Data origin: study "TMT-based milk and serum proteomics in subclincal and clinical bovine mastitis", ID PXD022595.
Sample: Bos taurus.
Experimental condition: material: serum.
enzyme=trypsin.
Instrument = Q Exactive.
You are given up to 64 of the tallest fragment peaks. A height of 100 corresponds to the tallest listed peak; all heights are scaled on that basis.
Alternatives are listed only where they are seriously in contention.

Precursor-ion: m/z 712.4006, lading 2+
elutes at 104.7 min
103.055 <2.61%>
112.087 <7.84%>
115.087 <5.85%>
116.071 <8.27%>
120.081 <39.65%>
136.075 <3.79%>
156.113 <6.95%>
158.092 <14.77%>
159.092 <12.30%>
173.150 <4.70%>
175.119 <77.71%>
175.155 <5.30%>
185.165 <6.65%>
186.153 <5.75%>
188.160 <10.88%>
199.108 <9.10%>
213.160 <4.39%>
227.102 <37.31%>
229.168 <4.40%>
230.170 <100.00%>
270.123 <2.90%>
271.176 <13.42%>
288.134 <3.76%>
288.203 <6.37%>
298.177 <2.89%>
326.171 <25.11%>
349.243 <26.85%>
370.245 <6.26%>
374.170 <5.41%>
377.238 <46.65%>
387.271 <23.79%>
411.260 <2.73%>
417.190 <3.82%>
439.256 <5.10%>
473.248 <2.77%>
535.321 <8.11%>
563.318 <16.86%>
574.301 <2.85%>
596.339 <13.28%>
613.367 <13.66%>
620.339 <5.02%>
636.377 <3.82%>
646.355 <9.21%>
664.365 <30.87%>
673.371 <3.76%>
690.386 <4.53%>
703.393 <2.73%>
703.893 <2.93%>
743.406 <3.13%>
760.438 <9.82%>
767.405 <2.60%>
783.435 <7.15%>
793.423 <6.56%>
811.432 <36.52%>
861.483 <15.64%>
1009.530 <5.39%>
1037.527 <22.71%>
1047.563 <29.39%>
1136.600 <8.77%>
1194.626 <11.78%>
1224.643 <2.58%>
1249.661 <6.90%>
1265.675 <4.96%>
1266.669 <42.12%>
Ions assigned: 230.170 = cleaved tag, 175.119 = y1, 377.238 = b1, 120.081 = Imm-F, 227.102 = int PE, 811.432 = b4, 664.365 = b3, 1047.563 = y8, 349.243 = a1, 326.171 = int PEV, 387.271 = y3, 1037.527 = b6, 563.318 = b2, 861.483 = y7, 158.092 = y1-NH3, 613.367 = y5, 271.176 = y2-NH3, 596.339 = y5-NH3, 159.092 = Imm-W, 760.438 = y6, 646.355 = b3-H2O, 199.108 = int PE-CO, 1136.600 = b7, 535.321 = a2, 112.087 = Imm-R-NH3, 783.435 = a4, 185.165 = int VL-CO, 793.423 = b4-H2O, 288.203 = y2, 370.245 = y3-NH3, 374.170 = int FPE, 1009.530 = a6, 439.256 = int PEVL, 213.160 = int VL, 288.134 = int WT, 743.406 = y6-NH3, 703.893 = parent-NH3++, 270.123 = int WT-H2O, 703.393 = parent-H2O++
Suggested sequence: [+229.1629]-FWTFPEVLR
Match confidence: high, 99%
Precursor mass error: +0.3 ppm | Share of listed intensity explained: 82% | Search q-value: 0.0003